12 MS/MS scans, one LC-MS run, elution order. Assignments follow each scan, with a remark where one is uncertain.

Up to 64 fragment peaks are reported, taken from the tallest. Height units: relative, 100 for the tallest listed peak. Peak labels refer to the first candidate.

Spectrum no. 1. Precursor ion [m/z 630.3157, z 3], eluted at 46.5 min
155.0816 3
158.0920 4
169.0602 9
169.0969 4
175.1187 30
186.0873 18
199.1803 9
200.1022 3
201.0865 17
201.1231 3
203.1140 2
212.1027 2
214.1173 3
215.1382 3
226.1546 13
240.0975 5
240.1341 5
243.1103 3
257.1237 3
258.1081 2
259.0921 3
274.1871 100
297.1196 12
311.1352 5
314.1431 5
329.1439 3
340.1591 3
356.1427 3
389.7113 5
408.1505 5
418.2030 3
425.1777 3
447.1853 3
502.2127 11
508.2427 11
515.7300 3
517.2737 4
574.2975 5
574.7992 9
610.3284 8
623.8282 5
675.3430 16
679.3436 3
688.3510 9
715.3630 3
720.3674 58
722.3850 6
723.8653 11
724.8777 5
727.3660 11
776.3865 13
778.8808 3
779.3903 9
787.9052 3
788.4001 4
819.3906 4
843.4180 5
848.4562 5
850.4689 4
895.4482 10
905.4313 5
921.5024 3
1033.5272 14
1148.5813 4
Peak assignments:
m/z 274.1871: y2+
m/z 720.3674: y6+
m/z 175.1187: y1+
m/z 186.0873: b2+
m/z 201.0865: internal-AE
m/z 1033.5272: y9+
m/z 226.1546: internal-KP
m/z 297.1196: b3-NH3+
m/z 723.8653: y13++
m/z 169.0602: b2-NH3+
m/z 688.3510: y12++
m/z 779.3903: y14-NH3++
m/z 574.7992: y10++ isotope
m/z 311.1352: internal-QAE-H2O
m/z 848.4562: y7+
m/z 623.8282: y11++
m/z 574.2975: y10++
m/z 843.4180: y15-NH3++
m/z 314.1431: b3+
m/z 788.4001: y14++ isotope
m/z 158.0920: a2+
m/z 517.2737: y9++
m/z 200.1022: internal-QA
m/z 787.9052: y14++
m/z 679.3436: y12-H2O++
m/z 715.3630: y13-NH3++
m/z 778.8808: y14-H2O++
m/z 257.1237: internal-QQ
m/z 425.1777: b4-NH3+
m/z 214.1173: internal-VN
m/z 329.1439: internal-QAE
m/z 447.1853: internal-PYAD
m/z 243.1103: internal-NQ
Best candidate: ANQQAEVNGQKPYADVR with an M+1 precursor
Probability: 99%
Elemental formula: C79H126N26O28
Cleavages seen: 11 of 16
Order not fixed by the main ion series: A1-N2, G9-Q10, P12-D15

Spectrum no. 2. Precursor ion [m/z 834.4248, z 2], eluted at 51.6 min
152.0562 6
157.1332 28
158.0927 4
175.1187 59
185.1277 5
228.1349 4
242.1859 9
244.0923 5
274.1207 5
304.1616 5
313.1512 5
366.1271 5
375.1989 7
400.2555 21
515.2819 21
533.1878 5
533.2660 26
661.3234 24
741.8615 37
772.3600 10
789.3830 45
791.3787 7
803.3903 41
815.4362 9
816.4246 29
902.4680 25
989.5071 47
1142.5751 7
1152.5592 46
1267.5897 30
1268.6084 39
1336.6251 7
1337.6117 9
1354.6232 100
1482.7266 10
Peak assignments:
m/z 1354.6232: y12+
m/z 175.1187: y1+
m/z 989.5071: y9+
m/z 1152.5592: y10+
m/z 789.3830: y7+
m/z 741.8615: y13++
m/z 1267.5897: y11+
m/z 157.1332: a2+
m/z 533.2660: y5+
m/z 902.4680: y8+
m/z 661.3234: y6+
m/z 400.2555: b4+
m/z 515.2819: b5+
m/z 1482.7266: y13+
m/z 772.3600: y7-NH3+
m/z 242.1859: internal-LK
m/z 375.1989: y3+
m/z 366.1271: internal-SDY
m/z 304.1616: y2+
m/z 185.1277: b2+
m/z 158.0927: y1-NH3+
Best candidate: ALKSDYSIQQGTAER with an M+1 precursor
Probability: 99%
Elemental formula: C70H115N21O26
Cleavages seen: 12 of 14
Order not fixed by the main ion series: A1-L2, G11-T12

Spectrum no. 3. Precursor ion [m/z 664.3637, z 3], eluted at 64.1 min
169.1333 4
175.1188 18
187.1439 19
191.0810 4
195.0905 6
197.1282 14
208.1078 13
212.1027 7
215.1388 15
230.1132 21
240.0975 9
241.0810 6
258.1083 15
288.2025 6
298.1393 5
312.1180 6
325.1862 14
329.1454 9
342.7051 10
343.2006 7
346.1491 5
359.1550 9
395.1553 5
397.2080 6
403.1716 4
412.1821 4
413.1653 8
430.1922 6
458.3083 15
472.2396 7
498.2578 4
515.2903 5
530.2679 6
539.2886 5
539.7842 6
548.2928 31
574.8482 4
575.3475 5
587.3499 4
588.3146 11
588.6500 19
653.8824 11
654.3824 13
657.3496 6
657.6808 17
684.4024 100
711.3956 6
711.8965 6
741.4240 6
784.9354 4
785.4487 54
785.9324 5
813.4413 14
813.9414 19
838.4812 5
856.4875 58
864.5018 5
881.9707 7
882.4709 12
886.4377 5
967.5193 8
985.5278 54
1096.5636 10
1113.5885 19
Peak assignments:
m/z 588.6500: y17+++ isotope
m/z 813.9414: y16++ isotope
m/z 175.1188: y1+
m/z 657.6808: prec-NH3+++
m/z 813.4413: y16++
m/z 654.3824: y13++ isotope
m/z 208.1078: b2-H2O+
m/z 882.4709: y17++ isotope
m/z 588.3146: y17+++
m/z 653.8824: y13++
m/z 881.9707: y17++
m/z 711.8965: y14++ isotope
m/z 711.3956: y14++
m/z 657.3496: prec-H2O+++
m/z 575.3475: y11++ isotope
m/z 346.1491: b3-NH3+
m/z 515.2903: y5+
m/z 864.5018: y8-NH3+
m/z 784.9354: y15++
m/z 403.1716: b4-NH3+
m/z 574.8482: y11++
Best candidate: QPHGFDSAPVAPLRPAATR with an M+3 precursor
Probability: 90%
Elemental formula: C88H138N28O25
Cleavages seen: 8 of 18
Order not fixed by the main ion series: Q1-P2, S7-A8, P9-R14, P15-T18

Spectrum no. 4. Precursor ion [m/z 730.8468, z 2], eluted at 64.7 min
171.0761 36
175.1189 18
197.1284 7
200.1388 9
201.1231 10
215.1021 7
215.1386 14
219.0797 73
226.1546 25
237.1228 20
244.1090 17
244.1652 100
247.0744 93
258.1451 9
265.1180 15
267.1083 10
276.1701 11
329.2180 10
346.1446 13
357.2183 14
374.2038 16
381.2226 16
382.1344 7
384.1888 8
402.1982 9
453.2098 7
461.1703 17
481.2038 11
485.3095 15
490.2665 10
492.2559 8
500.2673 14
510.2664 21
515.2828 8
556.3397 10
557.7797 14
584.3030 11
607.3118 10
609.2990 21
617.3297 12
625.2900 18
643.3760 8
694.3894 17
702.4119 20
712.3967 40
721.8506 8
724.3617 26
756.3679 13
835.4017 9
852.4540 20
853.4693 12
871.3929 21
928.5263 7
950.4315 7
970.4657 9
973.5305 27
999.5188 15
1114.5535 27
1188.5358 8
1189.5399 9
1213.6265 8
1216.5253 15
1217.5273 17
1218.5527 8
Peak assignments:
m/z 244.1652: y2+
m/z 247.0744: b2+
m/z 219.0797: a2+
m/z 1114.5535: y9+
m/z 724.3617: y6+
m/z 226.1546: y2-H2O+
m/z 510.2664: y4+
m/z 852.4540: y7+
m/z 625.2900: y5+
m/z 461.1703: b4+
m/z 1217.5273: b10+ isotope
m/z 381.2226: y3+
m/z 999.5188: y8+
m/z 1216.5253: b10+
m/z 557.7797: y9++
m/z 500.2673: y8++
m/z 346.1446: b3+
m/z 481.2038: internal-VDEH
m/z 276.1701: internal-FK
m/z 490.2665: internal-VDFK
m/z 607.3118: y10++
m/z 267.1083: internal-EH
m/z 1189.5399: a10+ isotope
m/z 835.4017: b7+
m/z 1213.6265: y10+
m/z 492.2559: y4-H2O+
m/z 1188.5358: a10+
m/z 215.1021: internal-VD
m/z 950.4315: b8+
m/z 382.1344: internal-DEH
Best candidate: DMVDFKVDEHPK with an M+1 precursor
Probability: 99%
Elemental formula: C64H98N16O21S
Cleavages seen: 9 of 11
Order not fixed by the main ion series: D1-M2, P11-K12

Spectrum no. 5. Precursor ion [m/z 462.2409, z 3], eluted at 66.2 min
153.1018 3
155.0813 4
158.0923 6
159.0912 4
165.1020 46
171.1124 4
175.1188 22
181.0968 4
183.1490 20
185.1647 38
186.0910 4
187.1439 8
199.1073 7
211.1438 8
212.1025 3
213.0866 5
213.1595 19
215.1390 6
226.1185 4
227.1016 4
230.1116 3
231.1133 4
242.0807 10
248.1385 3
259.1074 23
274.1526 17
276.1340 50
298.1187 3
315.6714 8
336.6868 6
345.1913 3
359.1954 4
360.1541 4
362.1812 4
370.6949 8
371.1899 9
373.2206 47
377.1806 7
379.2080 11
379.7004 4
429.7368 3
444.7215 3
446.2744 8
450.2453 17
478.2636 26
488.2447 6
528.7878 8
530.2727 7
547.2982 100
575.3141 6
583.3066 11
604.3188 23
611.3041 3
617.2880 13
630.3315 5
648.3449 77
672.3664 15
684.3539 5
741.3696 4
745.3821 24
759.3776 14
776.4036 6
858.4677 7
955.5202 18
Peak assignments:
m/z 175.1188: y1+
m/z 672.3664: y6+
m/z 583.3066: a6+
m/z 446.2744: y4+
m/z 575.3141: y5+
m/z 158.0923: y1-NH3+
m/z 336.6868: y6++
m/z 159.0912: W immonium
m/z 611.3041: b6+
Best candidate: GRGPGWTPELTGR with an M+1 precursor
Probability: 65%
Other possibilities: other (35%)

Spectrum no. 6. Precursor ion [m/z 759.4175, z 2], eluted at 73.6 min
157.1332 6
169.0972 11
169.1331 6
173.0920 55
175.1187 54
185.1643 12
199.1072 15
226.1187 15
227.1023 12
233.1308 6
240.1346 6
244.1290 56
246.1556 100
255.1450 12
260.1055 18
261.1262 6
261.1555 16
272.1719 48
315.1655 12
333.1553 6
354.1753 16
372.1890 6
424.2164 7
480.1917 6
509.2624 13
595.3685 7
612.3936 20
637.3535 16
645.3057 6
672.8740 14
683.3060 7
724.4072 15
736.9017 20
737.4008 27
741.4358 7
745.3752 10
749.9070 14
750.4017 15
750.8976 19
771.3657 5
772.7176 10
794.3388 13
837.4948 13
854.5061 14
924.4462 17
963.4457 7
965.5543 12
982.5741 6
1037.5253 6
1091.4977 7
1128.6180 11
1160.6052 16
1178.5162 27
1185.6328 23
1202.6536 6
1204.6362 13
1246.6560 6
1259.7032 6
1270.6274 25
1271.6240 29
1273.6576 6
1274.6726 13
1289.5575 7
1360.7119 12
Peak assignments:
m/z 244.1290: b3+
m/z 173.0920: b2+
m/z 175.1187: y1+
m/z 272.1719: y2+
m/z 1185.6328: y10-NH3+
m/z 612.3936: y5+
m/z 750.8976: prec-NH3++ isotope
m/z 637.3535: y11++
m/z 354.1753: b5-H2O+
m/z 226.1187: b3-H2O+
m/z 724.4072: y6-NH3+
m/z 750.4017: prec-NH3++
m/z 749.9070: prec-H2O++
m/z 672.8740: y12++
m/z 837.4948: y7-NH3+
m/z 315.1655: b4+
m/z 965.5543: y8-NH3+
m/z 255.1450: y2-NH3+
m/z 1128.6180: y9-NH3+
m/z 741.4358: y6+
m/z 595.3685: y5-NH3+
m/z 1202.6536: y10+
m/z 982.5741: y8+
m/z 372.1890: b5+
Best candidate: TAAAGYQLEALRPR with an M+1 precursor
Probability: 99%
Elemental formula: C66H109N21O20
Cleavages seen: 9 of 13
Order not fixed by the main ion series: T1-A2, Q7-L8, A10-R12

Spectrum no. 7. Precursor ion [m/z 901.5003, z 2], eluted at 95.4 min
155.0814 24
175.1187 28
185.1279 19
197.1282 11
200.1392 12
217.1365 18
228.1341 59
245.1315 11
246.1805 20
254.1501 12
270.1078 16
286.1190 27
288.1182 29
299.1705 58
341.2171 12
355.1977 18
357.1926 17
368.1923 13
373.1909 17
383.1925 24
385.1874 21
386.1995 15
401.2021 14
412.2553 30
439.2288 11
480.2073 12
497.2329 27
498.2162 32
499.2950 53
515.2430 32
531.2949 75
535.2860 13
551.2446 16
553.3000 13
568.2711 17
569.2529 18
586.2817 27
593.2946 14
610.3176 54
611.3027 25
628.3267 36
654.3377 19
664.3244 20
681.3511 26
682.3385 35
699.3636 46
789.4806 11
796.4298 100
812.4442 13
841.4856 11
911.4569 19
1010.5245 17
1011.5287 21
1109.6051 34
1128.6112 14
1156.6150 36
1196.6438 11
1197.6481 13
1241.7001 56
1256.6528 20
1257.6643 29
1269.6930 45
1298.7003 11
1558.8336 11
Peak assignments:
m/z 796.4298: y8+
m/z 228.1341: internal-GVA
m/z 499.2950: y5+
m/z 682.3385: y7-NH3+
m/z 1109.6051: y11+
m/z 412.2553: b4-H2O+
m/z 1257.6643: y12+ isotope
m/z 175.1187: y1+
m/z 611.3027: y6-NH3+
m/z 383.1925: internal-VDPA
m/z 1011.5287: y10+ isotope
m/z 1256.6528: y12+
m/z 911.4569: y9+
m/z 1010.5245: y10+
m/z 254.1501: internal-PGV
m/z 789.4806: b7+
Best candidate: KITSLFVVDPAEPGVAR with an M+3 precursor
Probability: 85%
Other possibilities: other (15%)
Elemental formula: C82H135N21O24
Cleavages seen: 7 of 16
Order not fixed by the main ion series: K1-L5, P10-E12, P13-A16

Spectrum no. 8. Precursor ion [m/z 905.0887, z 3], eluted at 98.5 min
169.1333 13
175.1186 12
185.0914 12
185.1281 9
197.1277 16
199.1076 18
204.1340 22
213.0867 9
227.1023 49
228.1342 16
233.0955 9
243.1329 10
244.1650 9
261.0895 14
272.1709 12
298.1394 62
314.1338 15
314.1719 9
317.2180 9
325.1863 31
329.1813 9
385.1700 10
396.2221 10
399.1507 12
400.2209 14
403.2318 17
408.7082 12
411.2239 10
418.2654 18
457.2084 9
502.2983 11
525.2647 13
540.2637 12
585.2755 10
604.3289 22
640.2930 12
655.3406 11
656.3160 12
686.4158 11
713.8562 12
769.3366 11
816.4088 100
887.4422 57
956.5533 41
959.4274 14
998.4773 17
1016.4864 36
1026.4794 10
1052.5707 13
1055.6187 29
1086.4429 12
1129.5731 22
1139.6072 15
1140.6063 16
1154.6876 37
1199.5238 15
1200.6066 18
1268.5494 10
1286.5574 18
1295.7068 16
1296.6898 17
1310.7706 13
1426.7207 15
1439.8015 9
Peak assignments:
m/z 816.4088: y8+
m/z 298.1394: internal-PEA
m/z 887.4422: y9+
m/z 227.1023: internal-EP
m/z 1016.4864: y10+
m/z 325.1863: internal-PVQ
m/z 604.3289: y6+
m/z 1129.5731: y11+
m/z 204.1340: y2+
m/z 1286.5574: b12+
m/z 418.2654: y4+
m/z 199.1076: internal-EP-CO
m/z 1200.6066: y12+
m/z 998.4773: y10-H2O+
m/z 228.1342: internal-VQ
m/z 197.1277: internal-PV
m/z 314.1338: internal-SPE
m/z 1199.5238: b11+
m/z 261.0895: b2+
m/z 169.1333: internal-PV-CO
m/z 525.2647: internal-PVQAE
m/z 640.2930: internal-PVQAED
m/z 540.2637: internal-PEALE
m/z 1086.4429: b10+
m/z 185.0914: internal-SP
m/z 408.7082: y8++
m/z 399.1507: internal-PDGE
m/z 713.8562: y14++
m/z 411.2239: internal-PEAL
m/z 243.1329: internal-LE
m/z 1268.5494: b12-H2O+
m/z 385.1700: internal-SPEA
m/z 585.2755: b5+
m/z 396.2221: internal-PVQA
m/z 185.1281: internal-AL
m/z 314.1719: internal-EAL
m/z 317.2180: y3+
m/z 457.2084: b4+
m/z 233.0955: a2+
m/z 213.0867: internal-PD
Best candidate: MEPVQAEDEGLSPEALEAPDGETLGK with an M+1 precursor
Probability: 99%
Elemental formula: C114H182N28O46S
Cleavages seen: 15 of 25
Order not fixed by the main ion series: M1-E2, P3-V4, A6-G10, P13-E14, P19-D20, G21-E22, G25-K26

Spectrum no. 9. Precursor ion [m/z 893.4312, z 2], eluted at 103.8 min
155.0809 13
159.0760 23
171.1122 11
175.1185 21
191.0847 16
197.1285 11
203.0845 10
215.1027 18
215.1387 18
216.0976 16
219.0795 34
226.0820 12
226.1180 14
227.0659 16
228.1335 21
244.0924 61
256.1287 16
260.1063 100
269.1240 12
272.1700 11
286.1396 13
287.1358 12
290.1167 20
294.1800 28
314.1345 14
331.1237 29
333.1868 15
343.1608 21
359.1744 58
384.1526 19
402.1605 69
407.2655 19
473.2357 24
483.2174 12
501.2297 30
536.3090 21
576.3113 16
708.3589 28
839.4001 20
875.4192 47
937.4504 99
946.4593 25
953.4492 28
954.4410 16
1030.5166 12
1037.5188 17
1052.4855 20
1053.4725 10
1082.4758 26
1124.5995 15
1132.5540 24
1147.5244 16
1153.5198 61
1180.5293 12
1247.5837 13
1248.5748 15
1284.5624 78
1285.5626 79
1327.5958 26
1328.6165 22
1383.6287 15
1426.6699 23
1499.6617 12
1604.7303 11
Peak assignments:
m/z 260.1063: b2+
m/z 937.4504: y8+
m/z 359.1744: b3+
m/z 1327.5958: y11+
m/z 1426.6699: y12+
m/z 175.1185: y1+
m/z 1052.4855: y9+
m/z 1147.5244: b10-H2O+
m/z 1180.5293: y10+
m/z 272.1700: y2+
Best candidate: MQVVFQDPYGSFNPR with an M+1 precursor
Probability: 99%
Elemental formula: C81H117N21O23S
Cleavages seen: 8 of 14
Order not fixed by the main ion series: M1-Q2, P8-N13

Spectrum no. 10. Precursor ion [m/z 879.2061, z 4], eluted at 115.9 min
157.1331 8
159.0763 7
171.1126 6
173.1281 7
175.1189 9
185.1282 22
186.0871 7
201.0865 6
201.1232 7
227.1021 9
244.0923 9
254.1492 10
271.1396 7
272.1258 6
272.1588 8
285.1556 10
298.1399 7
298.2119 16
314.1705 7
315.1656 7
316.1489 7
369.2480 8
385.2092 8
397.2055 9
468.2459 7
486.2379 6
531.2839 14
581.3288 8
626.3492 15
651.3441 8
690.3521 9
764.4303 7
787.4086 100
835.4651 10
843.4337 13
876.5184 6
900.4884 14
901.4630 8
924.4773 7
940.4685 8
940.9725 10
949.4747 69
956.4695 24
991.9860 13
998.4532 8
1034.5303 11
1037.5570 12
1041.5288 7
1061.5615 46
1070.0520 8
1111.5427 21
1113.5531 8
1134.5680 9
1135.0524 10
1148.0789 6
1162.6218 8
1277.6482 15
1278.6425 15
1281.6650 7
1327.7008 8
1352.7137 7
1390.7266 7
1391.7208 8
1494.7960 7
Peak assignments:
m/z 1061.5615: y9+
m/z 1278.6425: y11+ isotope
m/z 1277.6482: y11+
m/z 531.2839: y9++
m/z 835.4651: y7+
m/z 285.1556: internal-AAAA
m/z 175.1189: y1+
m/z 397.2055: internal-PAID
m/z 1391.7208: y12+ isotope
m/z 651.3441: y5+
m/z 1162.6218: y10+
m/z 1327.7008: y24-NH3++
m/z 1113.5531: y20-NH3++
m/z 159.0763: b2+
m/z 315.1656: internal-GGVT
m/z 186.0871: internal-AGG
m/z 764.4303: y6+
m/z 1352.7137: b16-H2O+
m/z 298.1399: internal-PEA
m/z 314.1705: internal-EAL
m/z 271.1396: internal-QAA
m/z 1390.7266: y12+
m/z 486.2379: b6+
Best candidate: SAGQAAAAGGVTTIITRPDTNPAIDTPEALEFVTR with an M+2 precursor
Probability: 80%
Other possibilities: SAGQAAAAGGVTTIITRPDTN(+0.98)PAIDTPEALEFVTR with an M+1 precursor (5%)

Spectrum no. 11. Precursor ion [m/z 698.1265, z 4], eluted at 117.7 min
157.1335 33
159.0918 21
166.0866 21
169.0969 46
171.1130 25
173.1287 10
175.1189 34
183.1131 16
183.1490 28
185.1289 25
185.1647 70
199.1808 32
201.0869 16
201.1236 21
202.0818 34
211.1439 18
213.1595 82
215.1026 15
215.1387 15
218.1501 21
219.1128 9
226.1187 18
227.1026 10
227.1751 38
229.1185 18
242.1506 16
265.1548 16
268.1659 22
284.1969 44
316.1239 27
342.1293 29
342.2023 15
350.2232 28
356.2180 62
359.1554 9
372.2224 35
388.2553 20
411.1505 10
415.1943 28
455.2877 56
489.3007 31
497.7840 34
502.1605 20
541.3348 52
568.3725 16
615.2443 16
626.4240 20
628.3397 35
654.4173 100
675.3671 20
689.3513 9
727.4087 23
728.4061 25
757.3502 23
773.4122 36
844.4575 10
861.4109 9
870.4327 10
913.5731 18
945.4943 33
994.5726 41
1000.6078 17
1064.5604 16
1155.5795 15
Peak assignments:
m/z 654.4173: b6+
m/z 541.3348: b5+
m/z 489.3007: y5+
m/z 350.2232: y7++
m/z 201.1236: y2-NH3+
m/z 218.1501: y2+
m/z 626.4240: a6+
m/z 388.2553: y4+
m/z 211.1439: b2-NH3+
m/z 913.5731: y9+
m/z 1000.6078: y10+
m/z 1155.5795: b10+
Best candidate: KVEAIIPEDC(+57.02)IFASNTSTLPITGLAK with an M+1 precursor
Probability: 90%
Elemental formula: C124H206N30O40S
Cleavages seen: 9 of 25
Order not fixed by the main ion series: K1-I5, P7-C10, I11-T16, T18-L19, P20-I21, G23-L24, A25-K26

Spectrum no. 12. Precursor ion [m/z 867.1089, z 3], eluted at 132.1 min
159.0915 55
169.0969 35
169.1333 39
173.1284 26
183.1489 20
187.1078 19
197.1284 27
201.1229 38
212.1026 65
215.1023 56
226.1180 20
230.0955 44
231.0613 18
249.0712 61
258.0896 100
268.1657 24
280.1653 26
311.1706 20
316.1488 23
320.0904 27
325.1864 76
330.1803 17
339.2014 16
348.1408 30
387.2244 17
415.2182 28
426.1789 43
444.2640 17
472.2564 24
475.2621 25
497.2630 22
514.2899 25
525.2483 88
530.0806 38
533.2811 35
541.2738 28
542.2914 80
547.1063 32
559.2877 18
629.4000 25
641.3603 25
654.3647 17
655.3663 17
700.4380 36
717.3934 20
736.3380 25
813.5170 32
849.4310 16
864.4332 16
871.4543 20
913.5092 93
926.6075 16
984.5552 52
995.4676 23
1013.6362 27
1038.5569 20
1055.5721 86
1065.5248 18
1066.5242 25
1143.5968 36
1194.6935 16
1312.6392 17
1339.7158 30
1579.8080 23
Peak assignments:
m/z 525.2483: internal-PC(+57.02)PAV
m/z 1055.5721: b10+
m/z 325.1864: internal-PNL
m/z 249.0712: y2+
m/z 984.5552: b9+
m/z 426.1789: internal-APC(+57.02)P
m/z 201.1229: b2+
m/z 348.1408: y3+
m/z 415.2182: b4+
m/z 173.1284: a2+
m/z 514.2899: b5+
m/z 472.2564: internal-PNLF
m/z 268.1657: internal-PAV
m/z 316.1488: b3+
m/z 1579.8080: b15+
m/z 871.4543: b8+
m/z 1038.5569: b10-NH3+
m/z 311.1706: internal-VPN
m/z 559.2877: internal-PNLFS
m/z 231.0613: y2-H2O+
m/z 387.2244: a4+
m/z 1312.6392: b12+
Best candidate: LSDVVKNDLAPC(+57.02)PAVPNLFSIVDD with an M+1 precursor
Probability: 85%
Other possibilities: other (15%)
Elemental formula: C115H184N28O38S
Cleavages seen: 11 of 23
Order not fixed by the main ion series: L1-S2, K6-D8, P11-C12, P13-V15, P16-I21

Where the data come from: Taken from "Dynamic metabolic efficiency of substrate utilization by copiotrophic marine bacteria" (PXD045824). The study covers Alteromonas macleodii and Ruegeria pomeroyi DSS-3. Recorded for this sample: strain: DSS-3; material: cells; medium: acetate. Digestion protease: trypsin. Measured on Orbitrap Fusion.